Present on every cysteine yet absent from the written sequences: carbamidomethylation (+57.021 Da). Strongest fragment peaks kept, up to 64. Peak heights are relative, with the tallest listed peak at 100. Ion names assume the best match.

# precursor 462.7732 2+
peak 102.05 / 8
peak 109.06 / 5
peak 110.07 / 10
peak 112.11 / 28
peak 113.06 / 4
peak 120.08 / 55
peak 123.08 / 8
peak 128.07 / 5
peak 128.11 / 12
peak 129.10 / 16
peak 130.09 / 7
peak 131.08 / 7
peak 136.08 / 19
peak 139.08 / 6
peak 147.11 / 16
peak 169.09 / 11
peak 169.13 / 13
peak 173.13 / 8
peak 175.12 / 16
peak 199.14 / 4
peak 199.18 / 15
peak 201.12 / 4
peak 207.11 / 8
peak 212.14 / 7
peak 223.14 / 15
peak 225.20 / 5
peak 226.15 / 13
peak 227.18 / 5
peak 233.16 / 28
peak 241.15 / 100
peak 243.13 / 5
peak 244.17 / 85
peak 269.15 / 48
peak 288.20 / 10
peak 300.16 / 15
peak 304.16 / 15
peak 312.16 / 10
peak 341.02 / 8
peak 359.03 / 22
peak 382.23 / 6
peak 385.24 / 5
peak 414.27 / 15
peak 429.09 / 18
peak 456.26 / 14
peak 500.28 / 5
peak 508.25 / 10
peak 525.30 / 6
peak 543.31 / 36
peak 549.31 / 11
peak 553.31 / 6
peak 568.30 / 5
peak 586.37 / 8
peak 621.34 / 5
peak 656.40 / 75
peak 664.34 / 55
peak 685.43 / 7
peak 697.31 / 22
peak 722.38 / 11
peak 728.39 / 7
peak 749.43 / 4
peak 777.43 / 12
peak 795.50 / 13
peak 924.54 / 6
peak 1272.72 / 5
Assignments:
147.11 → y1 +K
244.17 → y2 +P
414.27 → y4 +GL
543.31 → y5 +E
656.40 → y6 +I
385.24 → y7^2 +L
269.15 → b2 +(+26)-EL
382.23 → b3 +I
568.30 → b5 +EG
129.10 → y1-H2O
130.09 → y1-NH3
226.15 → y2-H2O
525.30 → y5-H2O
128.07 → a1
241.15 → a2
924.54 → precursor
300.16 → int IEG
102.05 → Imm-E
Top hit: (+26)-ELIEGLPK [good, 85%]
Calculated monoisotopic mass: 923.5328 Da | Share of listed intensity explained: 45% | Backbone bonds with an ion: 7 of 7 | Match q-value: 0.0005 | Measured neutral mass: 923.532 Da | Order not shown by the fragments: none

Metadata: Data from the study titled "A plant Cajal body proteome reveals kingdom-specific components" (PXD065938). Source organism: Nicotiana benthamiana. Sample conditions: material: leaf nuclear fractions and isolated Cajal bodies; extract: fluorescence-activated sorted nuclei and particles, crosslink reversed; method: label-free, Orbitrap Exploris 480, top20 HCD; pooled peak list. Enzymatic digestion was performed using trypsin. Charge deconvolution was applied to those fragments whose charge was readable.